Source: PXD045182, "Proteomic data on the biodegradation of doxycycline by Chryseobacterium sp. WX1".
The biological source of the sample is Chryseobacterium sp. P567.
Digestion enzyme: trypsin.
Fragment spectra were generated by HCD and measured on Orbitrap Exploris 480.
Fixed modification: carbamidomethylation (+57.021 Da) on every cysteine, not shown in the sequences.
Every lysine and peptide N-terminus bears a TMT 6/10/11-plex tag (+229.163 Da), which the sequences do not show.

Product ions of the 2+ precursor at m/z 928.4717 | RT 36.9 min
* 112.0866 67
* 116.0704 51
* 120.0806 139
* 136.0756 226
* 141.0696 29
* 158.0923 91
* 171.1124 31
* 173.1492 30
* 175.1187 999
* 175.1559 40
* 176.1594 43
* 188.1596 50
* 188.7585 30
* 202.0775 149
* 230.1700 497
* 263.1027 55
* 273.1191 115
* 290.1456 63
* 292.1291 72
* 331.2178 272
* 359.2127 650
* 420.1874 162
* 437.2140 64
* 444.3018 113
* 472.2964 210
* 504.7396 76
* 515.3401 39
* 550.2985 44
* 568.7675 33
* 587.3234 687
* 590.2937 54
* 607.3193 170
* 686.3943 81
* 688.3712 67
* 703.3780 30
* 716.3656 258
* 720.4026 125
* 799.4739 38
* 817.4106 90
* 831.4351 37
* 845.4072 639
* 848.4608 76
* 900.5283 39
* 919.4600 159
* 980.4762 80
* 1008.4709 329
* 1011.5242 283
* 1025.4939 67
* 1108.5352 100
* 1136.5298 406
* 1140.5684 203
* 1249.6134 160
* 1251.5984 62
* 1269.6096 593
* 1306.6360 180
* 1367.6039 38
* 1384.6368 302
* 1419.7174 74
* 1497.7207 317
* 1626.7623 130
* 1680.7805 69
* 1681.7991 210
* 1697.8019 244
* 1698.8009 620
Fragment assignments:
112.0866 → Imm-R-NH3
120.0806 → Imm-F
136.0756 → Imm-Y
158.0923 → y1-NH3
171.1124 → int. LG
175.1187 → y1
230.1700 → whole tag
263.1027 → int. FD
273.1191 → y2-NH3
290.1456 → y2
292.1291 → int. YQ
331.2178 → a1
359.2127 → b1
420.1874 → y3-NH3
437.2140 → y3
444.3018 → a2
472.2964 → b2
550.2985 → y4
587.3234 → b3
590.2937 → y5-NH3
607.3193 → y5
688.3712 → a4
703.3780 → y6-NH3
716.3656 → b4
720.4026 → y6
817.4106 → a5
831.4351 → y7-NH3
845.4072 → b5
848.4608 → y7
919.4600 → precursor-H2O(2+)
980.4762 → a6
1008.4709 → b6
1011.5242 → y8
1108.5352 → a7
1136.5298 → b7
1140.5684 → y9
1249.6134 → b8
1251.5984 → y10-H2O
1269.6096 → y10
1306.6360 → b9
1367.6039 → y11-NH3
1384.6368 → y11
1419.7174 → b10
1497.7207 → y12
Proposed sequence: EIDEEYQLGLFDR
Match confidence: 99%
Other candidates: nothing close
PTMs: only the fixed ones
Elemental formula: C80[13C]4H127N18[15N]O28
Mass error: +4.6 ppm
Cleavages seen: 12 of 12
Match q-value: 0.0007
Neutral mass: 1854.929 Da
Order not fixed by the main ion series: none